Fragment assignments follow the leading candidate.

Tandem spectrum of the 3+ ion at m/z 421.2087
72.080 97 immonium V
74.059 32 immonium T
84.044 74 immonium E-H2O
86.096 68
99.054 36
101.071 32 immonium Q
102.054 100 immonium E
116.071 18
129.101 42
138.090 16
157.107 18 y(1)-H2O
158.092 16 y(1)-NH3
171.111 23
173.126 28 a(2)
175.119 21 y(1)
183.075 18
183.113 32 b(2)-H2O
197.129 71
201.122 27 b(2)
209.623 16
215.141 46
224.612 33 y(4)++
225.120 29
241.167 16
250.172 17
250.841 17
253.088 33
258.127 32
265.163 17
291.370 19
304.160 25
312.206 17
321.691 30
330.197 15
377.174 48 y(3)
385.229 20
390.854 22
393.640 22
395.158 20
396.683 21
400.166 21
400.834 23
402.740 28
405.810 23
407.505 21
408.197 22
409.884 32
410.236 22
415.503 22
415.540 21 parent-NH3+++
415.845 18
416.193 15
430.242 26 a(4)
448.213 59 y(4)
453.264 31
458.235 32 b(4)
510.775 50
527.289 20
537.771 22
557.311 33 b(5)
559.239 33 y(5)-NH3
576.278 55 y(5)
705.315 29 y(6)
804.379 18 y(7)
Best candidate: VTAWVEQASDR
Confidence in the match: firm
Next best: none found
Modified residues: none; Calculated mass: 1260.6099 Da; Precursor mass error: -4.4 ppm; Share of listed intensity explained: 44%; Backbone bonds with an ion: 7 of 10; Protein's organism: Haloferax mediterranei

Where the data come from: This sample is of Haloferax mediterranei ATCC 33500 origin. Membrane pellet solubilised with Triton X-100, enriched by DEAE-Sepharose then Q-Sepharose; TCA precipitation, reduction, alkylation, trypsin in-solution digestion, C18 desalting; Agilent 1290 LC with AdvanceBio peptide mapping column, 6550 QTOF, positive ESI, Auto MS/MS top 20. Enzymatic digestion was performed using trypsin. Fragmented using CID.